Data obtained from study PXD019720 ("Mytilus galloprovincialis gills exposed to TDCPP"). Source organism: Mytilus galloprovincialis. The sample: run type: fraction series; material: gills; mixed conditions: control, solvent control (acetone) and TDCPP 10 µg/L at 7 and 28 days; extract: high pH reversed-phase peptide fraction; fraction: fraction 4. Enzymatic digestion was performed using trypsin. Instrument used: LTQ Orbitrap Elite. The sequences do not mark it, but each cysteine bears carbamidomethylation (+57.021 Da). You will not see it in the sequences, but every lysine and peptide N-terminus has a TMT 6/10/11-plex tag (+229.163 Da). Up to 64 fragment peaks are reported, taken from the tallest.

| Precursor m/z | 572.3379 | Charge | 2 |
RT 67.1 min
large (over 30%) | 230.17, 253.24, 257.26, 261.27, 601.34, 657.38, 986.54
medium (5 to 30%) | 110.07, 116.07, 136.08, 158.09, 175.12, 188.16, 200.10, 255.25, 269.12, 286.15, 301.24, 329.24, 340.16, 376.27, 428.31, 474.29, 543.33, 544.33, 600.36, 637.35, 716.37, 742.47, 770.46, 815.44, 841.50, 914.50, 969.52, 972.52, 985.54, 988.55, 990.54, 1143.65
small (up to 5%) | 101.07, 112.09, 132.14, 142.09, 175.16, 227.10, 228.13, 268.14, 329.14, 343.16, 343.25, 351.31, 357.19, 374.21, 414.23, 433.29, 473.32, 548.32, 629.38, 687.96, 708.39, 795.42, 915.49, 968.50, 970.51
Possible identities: {"VVDGGIAQR": "99%"}
Modified residues: only the fixed ones
Formula: C46[13C]4H87N14[15N]O15
Error: +0.2 ppm
Explained intensity: 41%
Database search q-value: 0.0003
Protein match: Protein scribble (MGAL_10B085492, A0A8B6F0T3)
Location: 671-679
Residues whose order the peaks leave open: none
Fragment matches: 230.17 is cleaved tag; 601.34 is y6; 657.38 is b5; 815.44 is y8; 175.12 is y1; 770.46 is b6; 742.47 is a6; 329.24 is b1; 543.33 is b3; 301.24 is a1; 841.50 is b7; 716.37 is y7; 286.15 is y2-NH3; 600.36 is b4; 158.09 is y1-NH3; 428.31 is b2; 112.09 is Imm-R-NH3; 374.21 is y3; 101.07 is Imm-Q; 357.19 is y3-NH3; 343.16 is internal DGGI; 329.14 is internal VDGG; 228.13 is internal GGI